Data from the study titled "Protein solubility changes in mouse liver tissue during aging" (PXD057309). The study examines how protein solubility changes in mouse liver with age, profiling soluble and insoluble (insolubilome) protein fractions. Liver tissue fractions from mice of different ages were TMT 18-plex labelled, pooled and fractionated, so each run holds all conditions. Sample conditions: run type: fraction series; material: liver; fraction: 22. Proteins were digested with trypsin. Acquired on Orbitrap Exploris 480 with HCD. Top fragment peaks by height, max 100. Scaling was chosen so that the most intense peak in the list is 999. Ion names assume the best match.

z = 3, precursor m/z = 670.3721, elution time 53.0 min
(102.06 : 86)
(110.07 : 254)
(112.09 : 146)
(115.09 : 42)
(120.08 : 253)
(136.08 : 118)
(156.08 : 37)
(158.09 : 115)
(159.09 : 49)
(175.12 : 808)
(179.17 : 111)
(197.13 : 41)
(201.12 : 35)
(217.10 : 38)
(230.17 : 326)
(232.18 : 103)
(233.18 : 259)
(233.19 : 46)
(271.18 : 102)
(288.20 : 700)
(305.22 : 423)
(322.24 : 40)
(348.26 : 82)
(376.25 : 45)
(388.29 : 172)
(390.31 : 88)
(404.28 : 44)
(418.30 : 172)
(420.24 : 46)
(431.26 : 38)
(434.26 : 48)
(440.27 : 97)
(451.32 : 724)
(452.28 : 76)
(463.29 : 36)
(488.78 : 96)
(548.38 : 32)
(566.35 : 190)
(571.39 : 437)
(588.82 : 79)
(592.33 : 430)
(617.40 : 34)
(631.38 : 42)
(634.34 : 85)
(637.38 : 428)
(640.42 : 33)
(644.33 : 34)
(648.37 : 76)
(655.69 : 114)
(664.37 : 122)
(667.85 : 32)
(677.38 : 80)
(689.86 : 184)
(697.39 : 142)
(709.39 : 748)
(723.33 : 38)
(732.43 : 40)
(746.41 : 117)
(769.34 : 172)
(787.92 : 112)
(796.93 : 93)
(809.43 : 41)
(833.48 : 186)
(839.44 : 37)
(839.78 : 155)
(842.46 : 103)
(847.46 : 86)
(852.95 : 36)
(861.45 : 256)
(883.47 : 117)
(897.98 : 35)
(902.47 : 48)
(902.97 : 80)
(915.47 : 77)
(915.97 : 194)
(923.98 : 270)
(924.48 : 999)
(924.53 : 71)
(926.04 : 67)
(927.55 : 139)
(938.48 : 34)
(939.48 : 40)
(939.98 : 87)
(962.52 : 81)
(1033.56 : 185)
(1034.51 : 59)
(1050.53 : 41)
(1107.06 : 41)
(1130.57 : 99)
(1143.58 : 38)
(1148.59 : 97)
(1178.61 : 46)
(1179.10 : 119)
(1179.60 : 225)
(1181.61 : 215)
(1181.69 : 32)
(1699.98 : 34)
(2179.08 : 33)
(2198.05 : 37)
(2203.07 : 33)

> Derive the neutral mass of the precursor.
With 1.00728 as the proton mass, (m/z − 1.00728) × 3 = 2008.094 Da.

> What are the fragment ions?
mz,ion
175.12,y1
288.20,y2
631.38,y5
732.43,y6
833.48,y7
962.52,y8
1033.56,y9
1148.59,y10
709.39,y12++
809.43,y14++
463.29,b2
592.33,b3
431.26,b5++
488.78,b6++
588.82,b8++
689.86,b10++
746.41,b11++
796.93,b12++
861.45,b13++
158.09,y1-NH3
271.18,y2-NH3
1130.57,y10-H2O
644.33,y11-NH3++
787.92,b12-H2O++
852.95,b13-NH3++
664.37,prec-H2O+++
102.06,E immonium
112.09,R-NH3 immonium
305.22,whole tag

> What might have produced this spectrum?
[TMTpro]-SAEIRDAETTLTELR
ID confidence: almost certain, 99%